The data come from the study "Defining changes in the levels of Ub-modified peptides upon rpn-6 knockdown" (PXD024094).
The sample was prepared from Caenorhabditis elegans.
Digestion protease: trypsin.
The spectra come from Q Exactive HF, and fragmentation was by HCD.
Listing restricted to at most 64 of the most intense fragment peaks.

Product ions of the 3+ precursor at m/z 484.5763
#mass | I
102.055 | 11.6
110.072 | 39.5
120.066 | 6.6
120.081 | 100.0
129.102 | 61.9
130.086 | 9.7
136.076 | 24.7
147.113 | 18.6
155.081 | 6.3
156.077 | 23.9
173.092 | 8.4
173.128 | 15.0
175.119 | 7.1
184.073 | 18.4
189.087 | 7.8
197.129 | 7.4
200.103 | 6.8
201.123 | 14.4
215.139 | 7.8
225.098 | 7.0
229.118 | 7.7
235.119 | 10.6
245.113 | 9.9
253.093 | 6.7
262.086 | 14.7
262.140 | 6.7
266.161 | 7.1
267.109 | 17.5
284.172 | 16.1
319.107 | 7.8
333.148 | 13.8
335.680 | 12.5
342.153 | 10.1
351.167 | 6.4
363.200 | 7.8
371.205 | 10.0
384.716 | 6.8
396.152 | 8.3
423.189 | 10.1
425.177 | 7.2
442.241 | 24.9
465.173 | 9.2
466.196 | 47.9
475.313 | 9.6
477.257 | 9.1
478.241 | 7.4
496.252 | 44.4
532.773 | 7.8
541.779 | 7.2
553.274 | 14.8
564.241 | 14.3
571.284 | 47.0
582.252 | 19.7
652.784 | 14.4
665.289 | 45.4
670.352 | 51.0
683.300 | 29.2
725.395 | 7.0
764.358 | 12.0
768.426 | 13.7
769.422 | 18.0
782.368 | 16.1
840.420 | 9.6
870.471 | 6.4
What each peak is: 147.113 [y1+]; 284.172 [y2+]; 371.205 [y3+]; 442.241 [y4+]; 571.284 [y5+]; 670.352 [y6+]; 335.680 [y6++]; 769.422 [y7+]; 870.471 [y8+]; 267.109 [b2+]; 396.152 [b3+]; 582.252 [b5+]; 683.300 [b6+]; 342.153 [b6++]; 782.368 [b7+]; 129.102 [y1-H2O+]; 130.086 [y1-NH3+]; 266.161 [y2-H2O+]; 553.274 [y5-H2O+]; 465.173 [b4-H2O+]; 564.241 [b5-H2O+]; 665.289 [b6-H2O+]; 333.148 [b6-H2O++]; 764.358 [b7-H2O+]; 173.128 [VT-CO internal]; 201.123 [VT internal]; 225.098 [SH internal]; 229.118 [VE internal]; 425.177 [EASH internal]; 102.055 [immonium E]; 110.072 [immonium H]
Proposed peptides:
1) HEESVTVVEASHK (99%)
Modified residues: none | Theoretical neutral mass: 1450.7052 Da | Neutral mass: 1450.707 Da | Peptide ends: one end was not made by the enzyme | Order not fixed by the main ion series: H1-E2, S4-V5